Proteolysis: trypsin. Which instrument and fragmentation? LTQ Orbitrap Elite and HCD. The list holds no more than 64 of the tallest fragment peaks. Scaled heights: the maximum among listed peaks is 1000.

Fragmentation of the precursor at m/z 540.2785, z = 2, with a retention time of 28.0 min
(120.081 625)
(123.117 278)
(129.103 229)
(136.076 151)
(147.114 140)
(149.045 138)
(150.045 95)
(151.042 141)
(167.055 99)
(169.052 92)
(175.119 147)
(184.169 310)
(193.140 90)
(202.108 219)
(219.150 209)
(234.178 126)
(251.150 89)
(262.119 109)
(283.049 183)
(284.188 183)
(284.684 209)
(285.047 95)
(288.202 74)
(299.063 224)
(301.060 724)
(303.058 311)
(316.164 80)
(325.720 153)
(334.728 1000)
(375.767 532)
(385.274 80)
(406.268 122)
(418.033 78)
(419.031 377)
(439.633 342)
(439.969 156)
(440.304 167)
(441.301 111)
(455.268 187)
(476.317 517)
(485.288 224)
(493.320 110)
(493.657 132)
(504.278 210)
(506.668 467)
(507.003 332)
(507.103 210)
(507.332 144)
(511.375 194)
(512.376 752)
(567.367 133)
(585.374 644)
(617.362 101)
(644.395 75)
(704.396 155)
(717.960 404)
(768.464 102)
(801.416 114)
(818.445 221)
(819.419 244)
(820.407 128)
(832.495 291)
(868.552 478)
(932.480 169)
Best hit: FNNSLSELR
Conf.: probable, 90%
Chemical formula: C46H74N14O16
Calculated monoisotopic mass: 1078.5407 Da
Mass error: +1.6 ppm
Stretches of unproven order: S6-E7
Explained peaks:
- y1, 175.119
- y2, 288.202
- y4, 504.278
- y5, 617.362
- y6, 704.396
- y7, 818.445
- y8, 932.480
- b2, 262.119
- y7-NH3, 801.416
- F immonium, 120.081